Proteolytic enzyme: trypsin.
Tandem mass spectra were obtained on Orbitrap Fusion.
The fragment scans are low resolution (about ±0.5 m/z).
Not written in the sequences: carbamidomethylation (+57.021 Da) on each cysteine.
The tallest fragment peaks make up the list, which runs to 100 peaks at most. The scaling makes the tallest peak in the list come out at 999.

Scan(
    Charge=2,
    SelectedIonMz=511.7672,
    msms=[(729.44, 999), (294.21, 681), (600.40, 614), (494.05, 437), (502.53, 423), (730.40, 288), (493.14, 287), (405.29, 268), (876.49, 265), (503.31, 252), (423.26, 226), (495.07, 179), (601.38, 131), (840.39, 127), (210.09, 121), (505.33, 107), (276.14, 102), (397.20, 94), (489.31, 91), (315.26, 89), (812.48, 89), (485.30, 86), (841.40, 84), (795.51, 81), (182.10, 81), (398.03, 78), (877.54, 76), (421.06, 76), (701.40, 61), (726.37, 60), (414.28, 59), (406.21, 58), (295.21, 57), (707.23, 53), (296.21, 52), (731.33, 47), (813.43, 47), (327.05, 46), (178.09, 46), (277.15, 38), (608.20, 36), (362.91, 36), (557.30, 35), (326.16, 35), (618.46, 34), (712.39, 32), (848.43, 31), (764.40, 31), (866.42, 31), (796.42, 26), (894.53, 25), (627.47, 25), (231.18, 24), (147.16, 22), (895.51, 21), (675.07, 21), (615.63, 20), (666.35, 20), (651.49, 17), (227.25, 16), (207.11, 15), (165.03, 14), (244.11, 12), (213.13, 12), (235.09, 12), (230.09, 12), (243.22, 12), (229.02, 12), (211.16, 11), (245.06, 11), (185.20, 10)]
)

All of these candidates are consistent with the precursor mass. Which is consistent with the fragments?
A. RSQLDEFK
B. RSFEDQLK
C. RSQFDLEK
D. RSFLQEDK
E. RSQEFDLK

Select A (RSQLDEFK). Matches (b and y ions) = 12 for A, 5 for B, 7 for C, 4 for D and 6 for E.

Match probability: 0.99
What each peak is: 147.16 y1; 276.14 y2-H2O; 294.21 y2; 405.29 y3-H2O; 423.26 y3; 485.30 b4; 502.53 precursor-H2O++; 600.40 b5; 601.38 b5 iso1; 701.40 a6; 712.39 b6-NH3; 729.44 b6; 730.40 b6 iso1; 866.42 y7; 876.49 b7; 877.54 b7 iso1